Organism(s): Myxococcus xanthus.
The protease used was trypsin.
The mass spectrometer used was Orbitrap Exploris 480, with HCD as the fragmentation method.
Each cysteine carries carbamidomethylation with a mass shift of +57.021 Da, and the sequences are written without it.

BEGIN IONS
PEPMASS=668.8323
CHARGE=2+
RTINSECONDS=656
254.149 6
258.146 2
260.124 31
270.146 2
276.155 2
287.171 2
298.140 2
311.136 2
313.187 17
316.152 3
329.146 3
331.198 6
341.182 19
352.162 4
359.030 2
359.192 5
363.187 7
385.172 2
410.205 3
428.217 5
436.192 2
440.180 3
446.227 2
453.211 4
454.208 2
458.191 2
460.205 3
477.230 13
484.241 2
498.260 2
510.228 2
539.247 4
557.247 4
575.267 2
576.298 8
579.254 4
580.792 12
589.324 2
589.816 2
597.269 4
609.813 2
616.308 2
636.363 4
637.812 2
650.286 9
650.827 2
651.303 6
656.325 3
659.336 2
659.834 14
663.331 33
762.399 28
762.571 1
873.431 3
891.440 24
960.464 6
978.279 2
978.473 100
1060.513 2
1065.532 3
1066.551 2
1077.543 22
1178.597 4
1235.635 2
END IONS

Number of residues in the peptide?
It contains 13 residues.

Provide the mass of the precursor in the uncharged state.
The value is 1335.650 Da, the product of (m/z − 1.00728) and 2.

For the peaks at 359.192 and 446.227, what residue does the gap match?
The gap is 87.035, which matches serine (S), residue mass 87.032.

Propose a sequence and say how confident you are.
TGTVSEVSVNSEK
Probability: 0.99
Also possible: none close

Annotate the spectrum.
276.155 -> y2 | 363.187 -> y3 | 477.230 -> y4 | 576.298 -> y5 | 663.331 -> y6 | 762.399 -> y7 | 891.440 -> y8 | 978.473 -> y9 | 1077.543 -> y10 | 1178.597 -> y11 | 260.124 -> b3 | 359.192 -> b4 | 446.227 -> b5 | 575.267 -> b6 | 258.146 -> y2-H2O | 460.205 -> y4-NH3 | 873.431 -> y8-H2O | 960.464 -> y9-H2O | 1060.513 -> y10-NH3 | 580.792 -> y11-H2O^2 | 341.182 -> b4-H2O | 428.217 -> b5-H2O | 656.325 -> b7-H2O | 331.198 -> a4 | 659.834 -> parent-H2O^2 | 298.140 -> int VSE-H2O | 316.152 -> int VSE

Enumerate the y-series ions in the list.
y2, y3, y4, y5, y6, y7, y8, y9, y10 and y11.

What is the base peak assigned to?
Identity of m/z 978.473: y9 - the last 9 residues (SEVSVNSEK), charge 1+.

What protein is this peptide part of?
GTPase (BHS09_28870, A0AAE6KUQ0), residues 66 to 78; number of other genes with the same peptide: 1.